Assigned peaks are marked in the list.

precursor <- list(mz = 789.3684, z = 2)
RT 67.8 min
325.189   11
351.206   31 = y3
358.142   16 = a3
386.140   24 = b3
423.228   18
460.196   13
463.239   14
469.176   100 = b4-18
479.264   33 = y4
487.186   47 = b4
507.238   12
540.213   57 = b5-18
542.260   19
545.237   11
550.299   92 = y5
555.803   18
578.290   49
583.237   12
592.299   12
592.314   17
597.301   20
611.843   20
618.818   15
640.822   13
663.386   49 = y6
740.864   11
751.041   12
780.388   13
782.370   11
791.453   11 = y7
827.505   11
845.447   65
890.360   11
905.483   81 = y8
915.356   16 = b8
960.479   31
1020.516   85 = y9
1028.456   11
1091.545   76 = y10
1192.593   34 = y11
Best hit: C(+39.99)EITADNQLAQGFK
Probability: 0.70
Alternatives: something unlisted, probability 0.30
Measured neutral mass: 1576.722 Da

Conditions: Sampled organism(s): Adineta vaga. Sample details: material: whole animal soluble protein extract. Peptides were generated by digestion with trypsin. Note that the instrument was timsTOF Pro.